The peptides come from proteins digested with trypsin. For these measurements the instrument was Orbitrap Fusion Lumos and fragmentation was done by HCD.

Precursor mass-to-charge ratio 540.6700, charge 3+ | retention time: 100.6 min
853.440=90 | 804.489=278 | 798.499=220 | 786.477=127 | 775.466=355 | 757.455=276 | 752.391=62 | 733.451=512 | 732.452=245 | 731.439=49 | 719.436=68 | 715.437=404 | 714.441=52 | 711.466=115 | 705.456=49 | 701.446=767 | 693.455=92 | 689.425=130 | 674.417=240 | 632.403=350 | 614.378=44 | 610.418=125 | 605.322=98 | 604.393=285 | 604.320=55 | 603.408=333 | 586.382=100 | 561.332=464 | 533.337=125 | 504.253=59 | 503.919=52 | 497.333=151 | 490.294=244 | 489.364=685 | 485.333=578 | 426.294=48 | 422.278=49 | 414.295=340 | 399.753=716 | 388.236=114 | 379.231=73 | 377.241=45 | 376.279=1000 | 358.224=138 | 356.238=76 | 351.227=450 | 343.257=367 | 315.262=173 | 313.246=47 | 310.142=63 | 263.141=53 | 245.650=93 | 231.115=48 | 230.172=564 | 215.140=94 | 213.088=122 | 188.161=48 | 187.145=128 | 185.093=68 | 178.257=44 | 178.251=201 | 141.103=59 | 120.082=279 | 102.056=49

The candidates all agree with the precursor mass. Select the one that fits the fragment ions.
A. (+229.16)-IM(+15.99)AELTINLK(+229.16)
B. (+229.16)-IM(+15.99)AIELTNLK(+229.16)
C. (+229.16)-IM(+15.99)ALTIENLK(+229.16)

Answer: C
b and y ions that find a matching peak: 6 for A, 7 for B and 9 for C.

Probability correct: 99%
Fragment ions:
ion	m/z
imm. E	102.056
cleaved tag	230.172
a1	315.262
b1	343.257
y1	376.279
b2-CH4SO	426.294
y2	489.364
b2	490.294
b3-CH4SO	497.333
a3	533.337
b3	561.332
y3-NH3	586.382
y3	603.408
b4-CH4SO	610.418
b4	674.417
b5-CH4SO	711.466
y4-H2O	714.441
y4	732.452
b5-H2O	757.455
b5	775.466